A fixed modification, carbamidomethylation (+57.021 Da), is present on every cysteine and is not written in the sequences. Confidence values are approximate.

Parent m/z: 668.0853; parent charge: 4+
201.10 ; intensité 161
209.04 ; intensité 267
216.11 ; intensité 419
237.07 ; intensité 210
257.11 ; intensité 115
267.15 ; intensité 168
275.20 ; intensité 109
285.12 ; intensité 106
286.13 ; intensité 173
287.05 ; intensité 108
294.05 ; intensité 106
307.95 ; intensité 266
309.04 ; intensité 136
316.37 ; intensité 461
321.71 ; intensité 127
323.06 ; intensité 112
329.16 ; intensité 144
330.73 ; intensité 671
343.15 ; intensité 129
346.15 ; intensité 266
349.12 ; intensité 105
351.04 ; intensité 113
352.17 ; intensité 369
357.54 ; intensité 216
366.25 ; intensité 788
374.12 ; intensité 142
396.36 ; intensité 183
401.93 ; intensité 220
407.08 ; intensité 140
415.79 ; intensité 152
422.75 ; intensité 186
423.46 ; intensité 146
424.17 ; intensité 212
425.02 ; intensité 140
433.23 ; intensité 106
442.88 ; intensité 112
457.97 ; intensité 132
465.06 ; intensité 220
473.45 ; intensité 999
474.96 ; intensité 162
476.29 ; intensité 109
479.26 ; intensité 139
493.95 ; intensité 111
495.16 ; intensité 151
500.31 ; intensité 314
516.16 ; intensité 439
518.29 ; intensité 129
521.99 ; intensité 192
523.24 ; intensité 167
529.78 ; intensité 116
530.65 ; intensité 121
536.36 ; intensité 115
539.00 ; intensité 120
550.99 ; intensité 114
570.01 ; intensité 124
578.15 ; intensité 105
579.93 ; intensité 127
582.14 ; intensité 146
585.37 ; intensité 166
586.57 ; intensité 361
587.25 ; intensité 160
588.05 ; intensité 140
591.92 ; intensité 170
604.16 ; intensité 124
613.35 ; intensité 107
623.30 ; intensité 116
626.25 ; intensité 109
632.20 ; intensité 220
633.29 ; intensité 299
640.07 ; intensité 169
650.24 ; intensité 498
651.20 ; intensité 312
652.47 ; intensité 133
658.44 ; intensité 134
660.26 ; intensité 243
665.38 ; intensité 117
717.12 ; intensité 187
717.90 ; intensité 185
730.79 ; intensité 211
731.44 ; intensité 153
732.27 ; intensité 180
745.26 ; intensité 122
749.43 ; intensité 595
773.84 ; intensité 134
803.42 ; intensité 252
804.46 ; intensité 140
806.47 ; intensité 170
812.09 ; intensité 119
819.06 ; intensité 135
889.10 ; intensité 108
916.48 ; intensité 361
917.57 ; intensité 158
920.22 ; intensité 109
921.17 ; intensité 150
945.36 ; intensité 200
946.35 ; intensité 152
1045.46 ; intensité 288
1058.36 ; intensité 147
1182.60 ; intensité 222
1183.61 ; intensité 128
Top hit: TNAHVHAVDINPAM[Oxidation]HEIAQEEAKK (prob. 99%)
Modified residues: oxidation on M14
Calculated mass: 2668.3027 Da
Precursor error: +3.5 ppm
Protein match: Uncharacterized protein YxbB (yxbB, P46326)
Location: 58-81
Peak assignments: b2 216.11, y2 275.20, y3-NH3 329.16, b6++ 330.73, y3 346.15, b7++ 366.25, b8++ 415.79, b4 424.17, b9++ 473.45, y13+++ 500.31, b10++ 529.78, b11++ 586.57, b6 660.26, y6 732.27, y13++ 749.43, y7 803.42, y7 iso1 804.46, y14++ 806.47, y8 916.48, y8 iso1 917.57, b9 945.36, b9 iso1 946.35, y9 1045.46, y10 1182.60, y10 iso1 1183.61

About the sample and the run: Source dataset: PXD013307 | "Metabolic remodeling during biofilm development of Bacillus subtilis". The sample analysed here came from Bacillus subtilis subsp. subtilis NCIB 3610 = ATCC 6051 = DSM 10. The sample: strain: NCIB 3610; material: pellicle biofilm cells; time: 32 h. Digestion: trypsin. MS2 fragmentation method: HCD. Fragment tolerance: 0.5 m/z.